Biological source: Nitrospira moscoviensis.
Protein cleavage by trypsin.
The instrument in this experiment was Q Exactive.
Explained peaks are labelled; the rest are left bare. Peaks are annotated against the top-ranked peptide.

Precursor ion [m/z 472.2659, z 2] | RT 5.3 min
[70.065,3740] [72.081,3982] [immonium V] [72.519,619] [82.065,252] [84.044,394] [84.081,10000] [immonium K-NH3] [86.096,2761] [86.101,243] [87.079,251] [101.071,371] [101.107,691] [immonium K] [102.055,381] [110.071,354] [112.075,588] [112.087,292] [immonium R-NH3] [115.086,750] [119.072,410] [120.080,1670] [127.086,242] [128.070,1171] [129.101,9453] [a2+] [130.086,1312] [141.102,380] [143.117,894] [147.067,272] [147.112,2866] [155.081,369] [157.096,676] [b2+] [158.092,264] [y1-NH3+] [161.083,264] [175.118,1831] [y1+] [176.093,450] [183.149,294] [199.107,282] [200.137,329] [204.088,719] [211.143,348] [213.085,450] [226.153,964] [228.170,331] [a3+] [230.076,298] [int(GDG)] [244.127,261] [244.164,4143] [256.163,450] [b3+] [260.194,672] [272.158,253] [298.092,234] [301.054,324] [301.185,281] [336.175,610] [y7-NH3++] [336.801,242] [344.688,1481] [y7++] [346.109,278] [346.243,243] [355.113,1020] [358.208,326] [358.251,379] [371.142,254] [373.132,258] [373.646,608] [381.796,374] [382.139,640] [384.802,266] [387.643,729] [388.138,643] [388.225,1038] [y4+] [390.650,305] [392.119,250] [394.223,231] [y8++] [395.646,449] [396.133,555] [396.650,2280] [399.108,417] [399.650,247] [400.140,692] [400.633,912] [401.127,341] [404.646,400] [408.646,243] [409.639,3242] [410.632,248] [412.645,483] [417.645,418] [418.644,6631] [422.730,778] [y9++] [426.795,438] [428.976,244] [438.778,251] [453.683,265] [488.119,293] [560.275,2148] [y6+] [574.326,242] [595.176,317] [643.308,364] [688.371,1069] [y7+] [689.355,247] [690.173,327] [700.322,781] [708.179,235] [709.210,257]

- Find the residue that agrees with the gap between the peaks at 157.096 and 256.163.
  They sit 99.067 apart, and that matches valine (V) (residue mass 99.068).

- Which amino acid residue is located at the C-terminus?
  Residue: arginine (R).

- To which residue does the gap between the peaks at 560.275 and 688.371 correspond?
  gap=128.096; residue=lysine (K); residue mass=128.095

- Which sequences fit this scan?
  - VGVKGDGGVR 99%

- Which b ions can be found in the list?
  b2 and b3.